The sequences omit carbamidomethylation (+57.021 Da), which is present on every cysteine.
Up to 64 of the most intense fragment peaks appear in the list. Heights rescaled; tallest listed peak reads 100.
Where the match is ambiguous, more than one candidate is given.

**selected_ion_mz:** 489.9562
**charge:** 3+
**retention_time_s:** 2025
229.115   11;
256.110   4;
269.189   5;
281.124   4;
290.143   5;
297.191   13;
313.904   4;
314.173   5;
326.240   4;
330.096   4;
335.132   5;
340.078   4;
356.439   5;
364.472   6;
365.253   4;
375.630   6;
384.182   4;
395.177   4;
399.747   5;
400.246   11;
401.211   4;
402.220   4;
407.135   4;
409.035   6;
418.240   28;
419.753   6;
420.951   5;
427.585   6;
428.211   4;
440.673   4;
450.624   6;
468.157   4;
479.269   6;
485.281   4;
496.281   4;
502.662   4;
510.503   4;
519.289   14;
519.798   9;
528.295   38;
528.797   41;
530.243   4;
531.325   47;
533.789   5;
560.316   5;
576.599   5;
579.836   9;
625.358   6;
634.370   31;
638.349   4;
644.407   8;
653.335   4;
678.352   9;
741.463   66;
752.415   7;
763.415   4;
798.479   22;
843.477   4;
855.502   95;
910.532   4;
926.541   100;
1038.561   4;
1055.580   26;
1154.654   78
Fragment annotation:
290.143,y2+
418.240,y3+
531.325,y4+
644.407,y5+
741.463,y6+
798.479,y7+
399.747,y7++
855.502,y8+
926.541,y9+
1055.580,y10+
528.295,y10++
1154.654,y11+
634.370,y12++
401.211,y3-NH3+
1038.561,y10-NH3+
519.289,y10-H2O++
625.358,y12-H2O++
326.240,internal LIV
528.797,y10++ isotope
Top candidate: SLIVEAGGPIIKDR
Chance of being right: 0.99
Mods: none | Molecular formula: C65H114N18O20 | Theoretical neutral mass: 1466.8457 Da | Mass error: +0.7 ppm | Bond coverage: 11 of 13 | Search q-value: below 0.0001 | Protein: OAR protein (CCNA_00974, A0A0H3C6X0) | Measured neutral mass: 1466.847 Da | Order taken from the database: S1-L2, D13-R14

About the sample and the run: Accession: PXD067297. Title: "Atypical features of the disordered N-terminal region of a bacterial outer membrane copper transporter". The specimen is from Caulobacter vibrioides NA1000. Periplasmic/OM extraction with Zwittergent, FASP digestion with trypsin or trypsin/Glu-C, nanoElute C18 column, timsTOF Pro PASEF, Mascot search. Sample details: strain: NA1000; medium: PYE. Protease for the digest: trypsin. The data come from timsTOF Pro.